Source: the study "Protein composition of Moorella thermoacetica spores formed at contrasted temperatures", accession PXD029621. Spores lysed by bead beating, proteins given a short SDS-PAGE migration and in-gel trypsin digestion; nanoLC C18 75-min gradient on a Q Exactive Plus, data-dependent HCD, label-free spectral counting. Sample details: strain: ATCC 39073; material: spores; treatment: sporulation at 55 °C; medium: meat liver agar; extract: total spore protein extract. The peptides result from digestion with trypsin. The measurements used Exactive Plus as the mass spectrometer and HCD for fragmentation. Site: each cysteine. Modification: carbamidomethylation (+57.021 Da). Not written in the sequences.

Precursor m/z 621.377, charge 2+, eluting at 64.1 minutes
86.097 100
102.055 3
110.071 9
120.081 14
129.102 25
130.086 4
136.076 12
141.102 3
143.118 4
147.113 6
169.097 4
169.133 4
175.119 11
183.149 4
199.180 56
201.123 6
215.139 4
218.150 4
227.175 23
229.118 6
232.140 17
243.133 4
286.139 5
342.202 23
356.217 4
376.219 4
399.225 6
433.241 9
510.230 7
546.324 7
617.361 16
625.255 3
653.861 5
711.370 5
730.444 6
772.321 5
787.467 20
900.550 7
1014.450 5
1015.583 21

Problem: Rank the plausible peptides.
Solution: LIDLGIALGSAAK
Confidence in the match: 99%
Alternatives: none close

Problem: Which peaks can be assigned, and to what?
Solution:
- y1, 147.11
- y2, 218.15
- y4, 376.22
- y5, 433.24
- y6, 546.32
- y7, 617.36
- y8, 730.44
- y9, 787.47
- y10, 900.55
- y11, 1015.58
- b2, 227.18
- b3, 342.20
- y1-H2O, 129.10
- y1-NH3, 130.09
- y2-NH3, 201.12
- a2, 199.18
- int. ID, 229.12
- int. DLG, 286.14
- int. IDLG, 399.23
- L/I immonium, 86.10

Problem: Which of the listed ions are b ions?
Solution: b2 and b3.